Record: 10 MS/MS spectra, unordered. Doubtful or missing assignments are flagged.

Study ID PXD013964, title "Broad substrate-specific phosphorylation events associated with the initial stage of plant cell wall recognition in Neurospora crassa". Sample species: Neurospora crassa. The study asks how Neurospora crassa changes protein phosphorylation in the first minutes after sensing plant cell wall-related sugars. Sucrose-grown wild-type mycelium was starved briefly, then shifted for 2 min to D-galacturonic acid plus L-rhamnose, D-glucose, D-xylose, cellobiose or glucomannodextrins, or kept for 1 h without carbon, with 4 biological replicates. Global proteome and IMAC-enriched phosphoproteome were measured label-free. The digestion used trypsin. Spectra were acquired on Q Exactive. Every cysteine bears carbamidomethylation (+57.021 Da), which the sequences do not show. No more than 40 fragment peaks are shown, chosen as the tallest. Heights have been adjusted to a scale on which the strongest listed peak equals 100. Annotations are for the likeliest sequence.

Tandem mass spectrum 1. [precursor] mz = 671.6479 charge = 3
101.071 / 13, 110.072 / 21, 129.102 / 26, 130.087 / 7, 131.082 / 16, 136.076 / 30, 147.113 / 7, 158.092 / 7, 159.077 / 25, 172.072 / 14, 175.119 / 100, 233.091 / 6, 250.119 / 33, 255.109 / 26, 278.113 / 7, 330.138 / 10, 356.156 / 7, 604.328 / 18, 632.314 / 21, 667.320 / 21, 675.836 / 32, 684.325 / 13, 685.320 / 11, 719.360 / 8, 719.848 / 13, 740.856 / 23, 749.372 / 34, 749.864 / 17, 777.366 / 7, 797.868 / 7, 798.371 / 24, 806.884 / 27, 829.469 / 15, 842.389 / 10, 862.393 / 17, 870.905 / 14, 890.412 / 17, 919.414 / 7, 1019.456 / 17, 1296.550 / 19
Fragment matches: 131.082 [a2+]; 136.076 [Y immonium]; 158.092 [y1-NH3+]; 159.077 [b2+]; 172.072 [int(GN)]; 175.119 [y1+]; 250.119 [int(YN-CO)]; 255.109 [b3-H2O+]; 278.113 [int(YN)]; 330.138 [b4+]; 632.314 [y11++]; 667.320 [y12-NH3++]; 675.836 [y12++]; 740.856 [y13-NH3++]; 749.372 [y13++]; 797.868 [y14-H2O++]; 798.371 [y14-NH3++]; 806.884 [y14++]; 842.389 [y15++]; 862.393 [y16-NH3++]; 870.905 [y16++]; 919.414 [y17-NH3++]
Peptide call: TGNGADFSSNSGGRPYNRR [90%]
Bond coverage: 8 of 18 | Protein match: KH domain RNA-binding protein (NCU06251, U9W326) | Location: 248-266

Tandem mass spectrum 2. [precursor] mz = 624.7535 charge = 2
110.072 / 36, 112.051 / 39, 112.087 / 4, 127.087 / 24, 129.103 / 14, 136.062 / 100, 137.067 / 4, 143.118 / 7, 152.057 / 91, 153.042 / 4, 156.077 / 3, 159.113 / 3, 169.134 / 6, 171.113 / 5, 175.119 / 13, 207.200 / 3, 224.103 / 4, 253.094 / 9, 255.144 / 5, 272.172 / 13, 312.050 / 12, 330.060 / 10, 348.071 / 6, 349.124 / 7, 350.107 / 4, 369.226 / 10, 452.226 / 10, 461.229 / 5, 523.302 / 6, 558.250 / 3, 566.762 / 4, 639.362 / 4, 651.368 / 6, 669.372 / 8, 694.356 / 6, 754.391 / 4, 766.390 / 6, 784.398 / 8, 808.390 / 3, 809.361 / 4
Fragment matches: 110.072 [H immonium]; 112.087 [R-NH3 immonium]; 175.119 [y1+]; 255.144 [y2-NH3+]; 272.172 [y2+]; 349.124 [b3-H2O+]; 350.107 [b3-NH3+]; 461.229 [y9-H3PO4++]; 669.372 [y7-H3PO4+]; 784.398 [y8-H3PO4+]
Peptide call: NDHDGAS(ph)SLPR [90%]; alternatively NDHDGASS(ph)LPR [10%]
Too few site-determining ions to place the modification firmly.
Bond coverage: 2 of 10 | Protein match: DNA replication licensing factor MCM2 (NCU04327, Q1K713) | Location: 27-37

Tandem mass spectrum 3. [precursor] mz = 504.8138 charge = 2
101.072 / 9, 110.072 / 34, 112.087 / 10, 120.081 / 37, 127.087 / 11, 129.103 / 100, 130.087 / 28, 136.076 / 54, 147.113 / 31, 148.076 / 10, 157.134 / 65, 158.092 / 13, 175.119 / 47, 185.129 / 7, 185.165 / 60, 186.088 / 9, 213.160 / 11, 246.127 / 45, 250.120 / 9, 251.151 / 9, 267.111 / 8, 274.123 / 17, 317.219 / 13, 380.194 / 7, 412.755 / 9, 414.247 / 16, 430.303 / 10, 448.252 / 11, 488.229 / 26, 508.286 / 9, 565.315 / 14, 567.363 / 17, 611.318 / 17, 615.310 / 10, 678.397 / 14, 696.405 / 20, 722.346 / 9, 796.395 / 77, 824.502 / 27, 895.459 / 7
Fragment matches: 110.072 [H immonium]; 129.103 [y1-H2O+]; 130.087 [y1-NH3+]; 147.113 [y1+]; 157.134 [a2+]; 185.129 [b2+]; 317.219 [y3+]; 380.194 [int(EHL)]; 412.755 [y7++]; 430.303 [y4+]; 508.286 [int(IKEH)]; 567.363 [y5+]; 678.397 [y6-H2O+]; 696.405 [y6+]; 824.502 [y7+]
Peptide call: AIKEHLGIK [99%]
Bond coverage: 6 of 8 | Protein match: NADH-ubiquinone oxidoreductase 24 kDa subunit, mitochondrial (nuo-24, P40915) | Location: 161-169

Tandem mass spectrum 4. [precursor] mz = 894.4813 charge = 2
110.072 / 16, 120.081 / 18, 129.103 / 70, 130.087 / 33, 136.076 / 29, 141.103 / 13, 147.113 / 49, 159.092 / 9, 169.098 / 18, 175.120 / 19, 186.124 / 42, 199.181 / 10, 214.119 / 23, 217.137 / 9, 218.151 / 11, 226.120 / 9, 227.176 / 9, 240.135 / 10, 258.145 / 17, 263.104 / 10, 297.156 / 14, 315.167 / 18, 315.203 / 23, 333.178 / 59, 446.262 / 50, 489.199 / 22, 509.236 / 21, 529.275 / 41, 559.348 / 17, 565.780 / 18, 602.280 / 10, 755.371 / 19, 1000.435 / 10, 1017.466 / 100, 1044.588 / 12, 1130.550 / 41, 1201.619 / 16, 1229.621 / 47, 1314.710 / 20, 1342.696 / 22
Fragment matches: 120.081 [F immonium]; 129.103 [y1-H2O+]; 130.087 [y1-NH3+]; 147.113 [y1+]; 199.181 [int(II-CO)]; 227.176 [int(II)]; 258.145 [y2-H2O+]; 263.104 [int(FD)]; 315.167 [y3-H2O+]; 333.178 [y3+]; 446.262 [y4+]; 489.199 [int(PEFD)]; 509.236 [b9++]; 529.275 [b5+]; 559.348 [y5+]; 565.780 [b10++]; 602.280 [int(PEFDI)]; 755.371 [b7+]; 1000.435 [b9-NH3+]; 1017.466 [b9+]; 1130.550 [b10+]; 1201.619 [a11+]; 1229.621 [b11+]; 1314.710 [a12+]; 1342.696 [b12+]
Peptide call: RAATEPEFDIVIIGEK [99%]
Bond coverage: 8 of 15 | Protein match: ATP synthase subunit gamma (NCU09119, Q7S2M9) | Location: 121-136

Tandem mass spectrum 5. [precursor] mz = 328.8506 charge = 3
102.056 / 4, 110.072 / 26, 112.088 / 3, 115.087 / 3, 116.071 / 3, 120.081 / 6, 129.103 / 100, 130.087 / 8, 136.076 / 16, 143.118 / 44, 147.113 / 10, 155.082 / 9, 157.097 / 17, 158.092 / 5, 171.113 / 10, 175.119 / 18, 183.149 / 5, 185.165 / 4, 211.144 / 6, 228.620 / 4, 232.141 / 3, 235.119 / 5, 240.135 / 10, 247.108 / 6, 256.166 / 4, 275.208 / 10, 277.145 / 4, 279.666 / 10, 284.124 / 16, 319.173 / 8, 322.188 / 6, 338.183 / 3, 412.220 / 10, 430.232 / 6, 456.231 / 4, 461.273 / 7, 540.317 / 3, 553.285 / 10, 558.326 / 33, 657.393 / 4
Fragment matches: 110.072 [H immonium]; 112.088 [R-NH3 immonium]; 120.081 [F immonium]; 129.103 [a2+]; 157.097 [b2+]; 158.092 [y1-NH3+]; 175.119 [y1+]; 228.620 [y4++]; 232.141 [y2+]; 235.119 [int(PH)]; 277.145 [y5++]; 319.173 [y3+]; 456.231 [y4+]; 553.285 [y5+]
Peptide call: GVKFPHSGR [99%]
Bond coverage: 6 of 8 | Protein match: Phosphatidate cytidylyltransferase (NCU09643, Q7S279) | Location: 8-16

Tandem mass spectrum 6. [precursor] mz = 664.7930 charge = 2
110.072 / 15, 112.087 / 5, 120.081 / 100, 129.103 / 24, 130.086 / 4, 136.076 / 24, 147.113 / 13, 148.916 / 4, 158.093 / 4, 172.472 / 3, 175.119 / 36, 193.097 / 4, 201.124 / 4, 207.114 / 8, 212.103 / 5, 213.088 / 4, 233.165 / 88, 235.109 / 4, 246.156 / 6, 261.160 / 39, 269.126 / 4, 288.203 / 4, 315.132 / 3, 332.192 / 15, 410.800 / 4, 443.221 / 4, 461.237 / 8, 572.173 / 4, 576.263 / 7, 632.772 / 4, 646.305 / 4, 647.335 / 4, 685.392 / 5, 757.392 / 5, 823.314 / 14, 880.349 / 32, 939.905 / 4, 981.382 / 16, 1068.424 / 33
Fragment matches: 120.081 [F immonium]; 129.103 [y1-H2O+]; 130.086 [y1-NH3+]; 147.113 [y1+]; 201.124 [y2-NH3+]; 207.114 [int(FS-CO)]; 233.165 [a2+]; 235.109 [int(FS)]; 261.160 [b2+]; 315.132 [int(ENA)]; 332.192 [y3+]; 443.221 [y4-H2O+]; 461.237 [y4+]; 576.263 [y5+]; 823.314 [y7+]; 880.349 [y8+]; 981.382 [y9+]; 1068.424 [y10+]
Peptide call: IFSTGCSDENAK [99%]
Bond coverage: 8 of 11 | Protein match: CHCH domain-containing protein (NCU12100, V5IN53) | Location: 34-45

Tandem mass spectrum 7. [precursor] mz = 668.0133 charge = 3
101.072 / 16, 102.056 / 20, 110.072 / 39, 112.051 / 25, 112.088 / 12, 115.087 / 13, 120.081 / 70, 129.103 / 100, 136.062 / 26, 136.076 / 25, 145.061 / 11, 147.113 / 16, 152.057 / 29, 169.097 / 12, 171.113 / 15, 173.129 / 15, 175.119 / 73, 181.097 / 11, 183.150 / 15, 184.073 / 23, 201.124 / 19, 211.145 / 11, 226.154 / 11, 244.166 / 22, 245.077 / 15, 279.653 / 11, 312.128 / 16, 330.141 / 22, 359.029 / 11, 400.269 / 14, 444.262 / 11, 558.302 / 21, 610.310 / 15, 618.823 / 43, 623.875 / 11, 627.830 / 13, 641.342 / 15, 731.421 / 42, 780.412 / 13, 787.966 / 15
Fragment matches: 101.072 [Q immonium]; 112.088 [R-NH3 immonium]; 145.061 [b2+]; 175.119 [y1+]; 184.073 [b3-H2O+]; 312.128 [b5-H2O+]; 330.141 [b5+]; 400.269 [y3+]; 623.875 [y11-H3PO4++]; 731.421 [y13-H3PO4++]; 780.412 [y13++]; 787.966 [y14-H3PO4++]
Peptide call: SGGGAISQSPIIPNRS(ph)PKR [50%]; alternatively SGGGAISQS(ph)PIIPNRSPKR [35%]
Too few site-determining ions to place the modification firmly.
Protein match: NIMA interactive protein (NCU04570, Q1K666) | Location: 827-845

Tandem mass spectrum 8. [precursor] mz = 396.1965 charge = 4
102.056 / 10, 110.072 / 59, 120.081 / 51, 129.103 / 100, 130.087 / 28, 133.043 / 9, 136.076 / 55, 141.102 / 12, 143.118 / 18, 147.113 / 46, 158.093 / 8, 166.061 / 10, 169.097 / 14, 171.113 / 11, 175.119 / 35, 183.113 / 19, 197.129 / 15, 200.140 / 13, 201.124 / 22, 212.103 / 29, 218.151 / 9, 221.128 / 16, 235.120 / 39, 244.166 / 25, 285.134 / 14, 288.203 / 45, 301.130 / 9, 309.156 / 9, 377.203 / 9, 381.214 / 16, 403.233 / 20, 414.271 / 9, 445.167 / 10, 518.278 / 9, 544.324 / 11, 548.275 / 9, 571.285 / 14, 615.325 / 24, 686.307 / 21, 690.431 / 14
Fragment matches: 110.072 [H immonium]; 120.081 [F immonium]; 129.103 [y1-H2O+]; 130.087 [y1-NH3+]; 133.043 [C(cam) immonium]; 136.076 [Y immonium]; 147.113 [y1+]; 200.140 [y2-H2O+]; 201.124 [y2-NH3+]; 218.151 [y2+]; 221.128 [a2+]; 309.156 [int(PPN)]; 381.214 [y3+]; 445.167 [int(FHC)]; 518.278 [y4+]; 615.325 [y5+]
Peptide call: TFHCPPNIPHYAK [90%]
Bond coverage: 5 of 12 | Protein match: Methionine aminopeptidase (NCU06923, Q7S3D0) | Location: 286-298

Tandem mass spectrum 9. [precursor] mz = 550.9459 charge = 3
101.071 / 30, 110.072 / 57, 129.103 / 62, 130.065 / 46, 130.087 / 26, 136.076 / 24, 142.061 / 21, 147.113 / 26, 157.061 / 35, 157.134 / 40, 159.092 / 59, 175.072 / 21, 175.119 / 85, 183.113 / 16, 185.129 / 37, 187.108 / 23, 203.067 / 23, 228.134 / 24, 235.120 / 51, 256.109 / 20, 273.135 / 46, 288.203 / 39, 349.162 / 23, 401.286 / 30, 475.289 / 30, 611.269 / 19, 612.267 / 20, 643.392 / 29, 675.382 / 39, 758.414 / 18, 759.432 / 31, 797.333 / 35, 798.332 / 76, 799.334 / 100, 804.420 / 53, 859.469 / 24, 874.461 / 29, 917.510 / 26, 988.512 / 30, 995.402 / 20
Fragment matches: 101.071 [Q immonium]; 110.072 [H immonium]; 175.072 [a2+]; 175.119 [y1+]; 203.067 [b2+]; 288.203 [y2+]; 349.162 [int(PHN)]; 401.286 [y3+]; 643.392 [y5+]; 758.414 [y6+]; 859.469 [y7+]
Peptide call: SDPHNLQTDNQIIR [99%]
Bond coverage: 7 of 13 | Protein match: MHD domain-containing protein (NCU04427, Q7RZ47) | Location: 636-649

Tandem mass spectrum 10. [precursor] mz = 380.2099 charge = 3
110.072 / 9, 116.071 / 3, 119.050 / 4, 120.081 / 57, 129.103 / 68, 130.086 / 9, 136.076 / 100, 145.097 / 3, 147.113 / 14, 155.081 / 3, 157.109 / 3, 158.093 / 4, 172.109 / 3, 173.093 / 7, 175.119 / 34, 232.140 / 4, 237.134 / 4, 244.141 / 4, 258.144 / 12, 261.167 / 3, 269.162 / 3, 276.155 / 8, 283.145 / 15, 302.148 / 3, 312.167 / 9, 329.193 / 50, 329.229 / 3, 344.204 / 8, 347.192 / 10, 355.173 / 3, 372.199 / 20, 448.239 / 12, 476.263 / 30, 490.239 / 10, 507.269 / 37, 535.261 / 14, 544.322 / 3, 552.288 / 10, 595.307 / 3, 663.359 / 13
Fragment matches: 120.081 [F immonium]; 136.076 [Y immonium]; 155.081 [int(PG)]; 157.109 [y1-H2O+]; 158.093 [y1-NH3+]; 175.119 [y1+]; 232.140 [y2+]; 244.141 [b2+]; 302.148 [int(FPG)]; 312.167 [y3-NH3+]; 329.193 [y3+]; 344.204 [a3+]; 355.173 [b3-NH3+]; 372.199 [b3+]; 448.239 [y7++]; 476.263 [y4+]; 507.269 [a4+]; 535.261 [b4+]; 663.359 [b5+]
Peptide call: RSQYKFPGR [99%]
Bond coverage: 7 of 8 | Protein match: 60S ribosomal protein L10 (NCU08964, Q7S7F0) | Location: 154-162